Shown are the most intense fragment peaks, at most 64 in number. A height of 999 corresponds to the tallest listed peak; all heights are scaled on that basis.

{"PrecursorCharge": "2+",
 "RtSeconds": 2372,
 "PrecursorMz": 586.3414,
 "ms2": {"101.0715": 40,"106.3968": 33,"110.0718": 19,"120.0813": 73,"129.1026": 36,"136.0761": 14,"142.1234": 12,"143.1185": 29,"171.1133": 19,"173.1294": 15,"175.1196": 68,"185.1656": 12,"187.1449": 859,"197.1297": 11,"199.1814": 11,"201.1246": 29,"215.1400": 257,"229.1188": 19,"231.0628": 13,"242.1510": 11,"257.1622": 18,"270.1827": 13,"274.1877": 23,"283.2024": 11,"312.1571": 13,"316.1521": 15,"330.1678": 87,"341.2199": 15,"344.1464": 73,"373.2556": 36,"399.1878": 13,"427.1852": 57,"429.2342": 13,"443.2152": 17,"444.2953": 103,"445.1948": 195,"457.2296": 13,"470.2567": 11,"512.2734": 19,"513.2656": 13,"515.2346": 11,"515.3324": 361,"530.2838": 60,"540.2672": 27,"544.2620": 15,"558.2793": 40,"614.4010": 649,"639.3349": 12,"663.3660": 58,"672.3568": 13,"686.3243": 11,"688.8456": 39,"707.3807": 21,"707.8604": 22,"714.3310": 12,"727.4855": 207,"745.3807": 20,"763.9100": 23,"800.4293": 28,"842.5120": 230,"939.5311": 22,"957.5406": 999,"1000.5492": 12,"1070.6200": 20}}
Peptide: TLDDIVAAVVR (0.99)
Modifications: none
Calculated mass: 1170.6608 Da
Precursor error: +6.3 ppm
Explained intensity: 87%
Protein: Phosphotransbutyrylase (ptB, Q72EF1)
Position in protein: 34-44
Taxon: Nitratidesulfovibrio vulgaris
Precursor neutral mass: 1170.668 Da
Residues whose order the peaks leave open: none
Matched peaks:
y1+ +R 175.12
y2+ +V 274.19
y3+ +V 373.26
y4+ +A 444.30
y5+ +A 515.33
y6+ +V 614.40
y7+ +I 727.49
y8+ +D 842.51
y9+ +D 957.54
y10+ +L 1070.62
b2+ +TL 215.14
b3+ +D 330.17
b4+ +D 445.19
b5+ +I 558.28
y2-NH3+ 257.16
y9-H2O+ 939.53
b2-H2O+ 197.13
b3-H2O+ 312.16
b4-H2O+ 427.19
b5-H2O+ 540.27
b6-H2O+ 639.33
a2+ 187.14
a5+ 530.28
LD-CO internal 201.12
LD internal 229.12
DD internal 231.06
VAA internal 242.15
VAAV internal 341.22
LDD internal 344.15
DDIV internal 443.22
LDDI internal 457.23
Probably co-isolated: LGVIGGFDSLHPFIMR [z=3] - b2+ 171.11, b3+ 270.18, y5+ 663.37, y6+ 800.43, y8+ 1000.55

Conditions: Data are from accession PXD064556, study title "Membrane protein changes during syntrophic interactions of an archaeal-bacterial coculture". Organisms in this study: Nitratidesulfovibrio vulgaris str. Hildenborough and Methanococcus maripaludis S2. Recorded for this sample: material: whole cells; medium: CCMA medium, anaerobic, 37 °C; time: stationary phase. Peptides were generated by digestion with trypsin. Fragmentation by HCD; spectra measured on Orbitrap Exploris 480.